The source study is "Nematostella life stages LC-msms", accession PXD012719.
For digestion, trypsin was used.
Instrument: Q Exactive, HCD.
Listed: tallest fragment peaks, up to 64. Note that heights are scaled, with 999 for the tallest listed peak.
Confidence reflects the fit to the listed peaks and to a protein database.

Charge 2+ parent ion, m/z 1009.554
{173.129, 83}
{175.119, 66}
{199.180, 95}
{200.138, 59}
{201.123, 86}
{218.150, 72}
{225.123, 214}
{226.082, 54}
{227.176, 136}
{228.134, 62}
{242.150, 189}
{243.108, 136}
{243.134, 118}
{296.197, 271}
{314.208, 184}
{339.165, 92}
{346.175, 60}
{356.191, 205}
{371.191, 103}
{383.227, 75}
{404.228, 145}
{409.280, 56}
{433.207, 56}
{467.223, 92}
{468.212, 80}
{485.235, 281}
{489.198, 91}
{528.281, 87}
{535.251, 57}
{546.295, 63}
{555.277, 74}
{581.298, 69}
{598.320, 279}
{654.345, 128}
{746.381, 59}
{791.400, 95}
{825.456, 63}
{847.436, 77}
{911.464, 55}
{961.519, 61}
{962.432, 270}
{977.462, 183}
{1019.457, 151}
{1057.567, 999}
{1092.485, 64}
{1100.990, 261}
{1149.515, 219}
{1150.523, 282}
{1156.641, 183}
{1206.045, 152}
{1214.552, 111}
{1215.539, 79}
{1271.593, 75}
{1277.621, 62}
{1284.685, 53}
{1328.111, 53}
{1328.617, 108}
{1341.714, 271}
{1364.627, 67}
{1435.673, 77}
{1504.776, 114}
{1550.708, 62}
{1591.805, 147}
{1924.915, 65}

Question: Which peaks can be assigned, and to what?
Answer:
a2	199.180
y2-H2O	200.138
y2-NH3	201.123
y2	218.150
b2	227.176
b3-H2O	296.197
b3	314.208
y3	404.228
b4-H2O	409.280
internal PLTNE	555.277
internal PLTNEV	654.345
y6	746.381
y7	847.436
y9	1057.567
y10	1156.641
y11	1284.685
y12	1341.714
y13	1504.776
y14	1591.805

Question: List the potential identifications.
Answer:
* LLSISYGQVPLTNEVWAK - 0.99